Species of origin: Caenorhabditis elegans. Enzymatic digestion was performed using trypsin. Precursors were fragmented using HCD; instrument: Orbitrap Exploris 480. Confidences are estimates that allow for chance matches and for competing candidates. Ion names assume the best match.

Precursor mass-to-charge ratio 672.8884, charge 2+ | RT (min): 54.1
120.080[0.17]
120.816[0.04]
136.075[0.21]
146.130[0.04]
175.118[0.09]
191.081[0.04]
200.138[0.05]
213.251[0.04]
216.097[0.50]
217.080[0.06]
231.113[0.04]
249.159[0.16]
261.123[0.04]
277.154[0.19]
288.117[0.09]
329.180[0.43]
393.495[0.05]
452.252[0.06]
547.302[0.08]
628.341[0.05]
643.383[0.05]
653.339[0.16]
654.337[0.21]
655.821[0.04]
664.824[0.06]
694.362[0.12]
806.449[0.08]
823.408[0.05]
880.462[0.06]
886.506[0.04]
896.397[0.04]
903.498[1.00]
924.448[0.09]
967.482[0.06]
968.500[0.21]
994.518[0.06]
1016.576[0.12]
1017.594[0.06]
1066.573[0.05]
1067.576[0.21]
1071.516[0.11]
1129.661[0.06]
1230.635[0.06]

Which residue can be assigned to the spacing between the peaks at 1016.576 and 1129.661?
The gap comes to 113.085. The residue that fits is leucine or isoleucine (L/I), residue mass 113.084.

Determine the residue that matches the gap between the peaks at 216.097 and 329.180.
The separation is 113.083, consistent with leucine or isoleucine (L/I) at residue mass 113.084.

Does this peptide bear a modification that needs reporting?
Modifications to report: none.

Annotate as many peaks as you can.
y7 = 903.498 | b2 = 216.097 | b3 = 329.180 | imm(Y) = 136.075 | int YL = 277.154 | int YL-CO = 249.159 | y8 = 1016.576 | y1 = 175.118 | y6 = 806.449 | y7++ = 452.252 | y9 = 1129.661 | y5 = 643.383 | int PY = 261.123

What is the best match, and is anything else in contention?
TNLLPYLQNLR
P(correct): 99%